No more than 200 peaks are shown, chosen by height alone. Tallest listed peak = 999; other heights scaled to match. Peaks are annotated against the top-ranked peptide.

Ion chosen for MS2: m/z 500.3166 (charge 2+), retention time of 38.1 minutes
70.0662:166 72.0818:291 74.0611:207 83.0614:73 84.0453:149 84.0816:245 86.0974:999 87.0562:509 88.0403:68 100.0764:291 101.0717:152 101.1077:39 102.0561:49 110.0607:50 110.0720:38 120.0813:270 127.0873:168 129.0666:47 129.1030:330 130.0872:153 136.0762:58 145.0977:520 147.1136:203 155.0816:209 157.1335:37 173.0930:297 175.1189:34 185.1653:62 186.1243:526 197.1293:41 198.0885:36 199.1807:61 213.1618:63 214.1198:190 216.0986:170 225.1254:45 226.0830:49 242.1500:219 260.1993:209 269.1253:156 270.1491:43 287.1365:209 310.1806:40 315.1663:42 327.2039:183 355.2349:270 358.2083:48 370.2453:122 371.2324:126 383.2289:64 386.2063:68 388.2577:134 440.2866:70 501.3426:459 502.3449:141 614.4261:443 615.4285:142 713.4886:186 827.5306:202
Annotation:
y1	147.1136
y2	260.1993
y3	388.2577
y5	614.4261
y6	713.4886
b2	173.0930
b3	287.1365
b4	386.2063
y1-H2O	129.1030
y1-NH3	130.0872
y3-H2O	370.2453
y3-NH3	371.2324
b2-H2O	155.0816
b3-H2O	269.1253
a2	145.0977
a4	358.2083
int. VI-CO	185.1653
int. NV-CO	186.1243
int. TN-H2O	198.0885
int. VI	213.1618
int. NV	214.1198
int. TN	216.0986
int. LQ	242.1500
int. TNV	315.1663
int. NVI	327.2039
int. ILQ	355.2349
int. NVIL	440.2866
Imm-V	72.0818
Imm-T	74.0611
Imm-Q-NH3	84.0453
Imm-K-NH3	84.0816
Imm-L/I	86.0974
Imm-N	87.0562
Imm-Q	101.0717
Imm-K	101.1077
y5 isotope	615.4285
Proposed peptide: ATNVILQLK
Match confidence: very high, 99%
Molecular formula: C45H82N12O13
Measured neutral mass: 998.619 Da
Residues whose order the peaks leave open: A1-T2

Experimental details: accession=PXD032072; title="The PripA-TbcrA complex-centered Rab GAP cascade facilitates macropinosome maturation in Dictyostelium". This sample is of Dictyostelium discoideum origin. The study identifies the PripA-TbcrA complex acting as a Rab GAP cascade during macropinosome maturation in Dictyostelium. Proteins bound to PripA-GFP were pulled down with anti-GFP beads, separated by SDS-PAGE, and each lane was cut into three slices for LC-MS/MS. Enzyme used for proteolysis: trypsin. Measured on Q Exactive (HCD).